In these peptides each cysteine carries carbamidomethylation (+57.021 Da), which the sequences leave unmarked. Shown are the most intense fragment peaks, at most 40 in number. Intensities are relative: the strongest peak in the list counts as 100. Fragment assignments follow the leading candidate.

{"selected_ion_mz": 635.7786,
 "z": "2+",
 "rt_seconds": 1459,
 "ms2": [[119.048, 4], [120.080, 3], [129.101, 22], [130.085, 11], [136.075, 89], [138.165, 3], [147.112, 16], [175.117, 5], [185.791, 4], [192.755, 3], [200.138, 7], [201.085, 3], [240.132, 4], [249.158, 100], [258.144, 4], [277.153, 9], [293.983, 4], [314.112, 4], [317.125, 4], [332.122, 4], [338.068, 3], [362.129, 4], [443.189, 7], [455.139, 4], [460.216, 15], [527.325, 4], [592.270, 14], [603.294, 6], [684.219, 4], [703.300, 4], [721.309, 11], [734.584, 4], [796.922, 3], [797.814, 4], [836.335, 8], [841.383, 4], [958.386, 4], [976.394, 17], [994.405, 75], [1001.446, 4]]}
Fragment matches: y1 at 147.112, y4 at 592.270, y5 at 721.309, y6 at 836.335, y8 at 994.405, b2 at 277.153, y1-H2O at 129.101, y1-NH3 at 130.085, y2-H2O at 258.144, y3-H2O at 460.216, y5-H2O at 703.300, y8-H2O at 976.394, a2 at 249.158, internal W[+15.9949]E-H2O at 314.112, internal NW[+15.9949] at 317.125, internal W[+15.9949]E at 332.122, Imm-Y at 136.075
Best match: YIGTDENW[+15.9949]EK [fair, 75%]
Precursor neutral mass: 1269.543 Da

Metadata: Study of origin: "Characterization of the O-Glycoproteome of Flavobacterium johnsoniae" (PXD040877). Species sampled: Flavobacterium johnsoniae UW101. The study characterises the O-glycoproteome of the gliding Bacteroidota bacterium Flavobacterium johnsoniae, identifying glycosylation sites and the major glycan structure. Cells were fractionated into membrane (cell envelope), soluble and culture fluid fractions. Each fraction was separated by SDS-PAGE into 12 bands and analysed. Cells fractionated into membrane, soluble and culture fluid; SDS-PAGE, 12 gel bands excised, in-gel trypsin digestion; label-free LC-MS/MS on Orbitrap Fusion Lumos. The sample: strain: UW101; material: soluble fraction; extract: SDS-PAGE gel bands, trypsin digest. Proteins were digested with trypsin. Mass spectrometer used: Orbitrap Fusion Lumos.